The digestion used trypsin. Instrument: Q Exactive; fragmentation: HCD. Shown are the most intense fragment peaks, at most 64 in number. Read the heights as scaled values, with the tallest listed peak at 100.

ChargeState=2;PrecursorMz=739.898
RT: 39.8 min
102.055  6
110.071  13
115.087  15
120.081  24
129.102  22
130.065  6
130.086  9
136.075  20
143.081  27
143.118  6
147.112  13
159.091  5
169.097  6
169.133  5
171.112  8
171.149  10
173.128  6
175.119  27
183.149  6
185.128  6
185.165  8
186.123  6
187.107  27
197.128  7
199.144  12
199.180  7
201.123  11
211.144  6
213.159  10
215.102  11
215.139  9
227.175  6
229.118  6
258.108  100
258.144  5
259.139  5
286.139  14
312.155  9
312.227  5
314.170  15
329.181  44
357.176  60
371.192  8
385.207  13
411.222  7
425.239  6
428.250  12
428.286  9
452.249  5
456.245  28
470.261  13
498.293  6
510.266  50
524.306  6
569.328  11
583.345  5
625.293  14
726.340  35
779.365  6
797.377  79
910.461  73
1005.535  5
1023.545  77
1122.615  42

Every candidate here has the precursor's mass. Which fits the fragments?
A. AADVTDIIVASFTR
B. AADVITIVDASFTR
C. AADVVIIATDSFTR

(C)
The b and y ions that match come to 6 for A, 7 for B and 13 for C.

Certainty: confident
Peaks accounted for: 175.119 y1, 510.266 y4, 625.293 y5, 726.340 y6, 797.377 y7, 910.461 y8, 1023.545 y9, 1122.615 y10, 143.081 b2, 258.108 b3, 357.176 b4, 456.245 b5, 569.328 b6, 259.139 y2-NH3, 779.365 y7-H2O, 1005.535 y9-H2O, 115.087 a2, 329.181 a4, 428.250 a5, 171.149 internal-VV-CO, 185.128 internal-IA, 185.165 internal-VI-CO, 187.107 internal-DV-CO, 199.144 internal-VV, 199.180 internal-II-CO, 213.159 internal-VI, 215.102 internal-DV, 227.175 internal-II, 286.139 internal-ADV, 312.227 internal-VVI, 314.170 internal-DVV, 385.207 internal-ADVV, 120.081 F immonium